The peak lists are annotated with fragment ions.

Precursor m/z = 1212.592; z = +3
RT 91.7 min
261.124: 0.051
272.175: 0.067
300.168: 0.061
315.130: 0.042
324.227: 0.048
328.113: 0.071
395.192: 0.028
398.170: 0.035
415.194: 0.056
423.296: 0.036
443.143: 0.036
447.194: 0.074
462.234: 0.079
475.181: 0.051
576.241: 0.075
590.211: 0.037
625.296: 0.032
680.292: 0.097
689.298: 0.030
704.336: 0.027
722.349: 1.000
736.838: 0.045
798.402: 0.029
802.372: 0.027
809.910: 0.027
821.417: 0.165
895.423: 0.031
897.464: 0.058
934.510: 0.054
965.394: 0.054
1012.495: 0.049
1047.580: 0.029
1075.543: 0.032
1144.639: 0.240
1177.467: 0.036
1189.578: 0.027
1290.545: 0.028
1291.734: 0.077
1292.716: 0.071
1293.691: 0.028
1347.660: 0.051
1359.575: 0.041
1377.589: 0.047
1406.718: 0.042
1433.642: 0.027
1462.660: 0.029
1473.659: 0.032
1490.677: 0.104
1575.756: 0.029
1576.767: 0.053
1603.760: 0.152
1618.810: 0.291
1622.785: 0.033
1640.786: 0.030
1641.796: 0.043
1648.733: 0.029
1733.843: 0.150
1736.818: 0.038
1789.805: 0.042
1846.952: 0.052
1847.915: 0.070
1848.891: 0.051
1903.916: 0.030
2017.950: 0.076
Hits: unassigned
Neutral mass: 3634.754 Da

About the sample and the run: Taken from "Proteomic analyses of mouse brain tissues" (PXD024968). Derived from Mus musculus. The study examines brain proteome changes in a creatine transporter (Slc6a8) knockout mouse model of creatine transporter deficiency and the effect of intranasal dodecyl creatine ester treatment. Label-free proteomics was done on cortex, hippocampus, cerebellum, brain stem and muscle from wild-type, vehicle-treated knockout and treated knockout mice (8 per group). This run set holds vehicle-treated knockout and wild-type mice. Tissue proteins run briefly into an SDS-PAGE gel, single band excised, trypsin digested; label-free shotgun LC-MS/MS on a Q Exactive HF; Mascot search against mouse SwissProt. Proteolysis: trypsin. The instrument was Q Exactive HF, and the fragmentation method was HCD.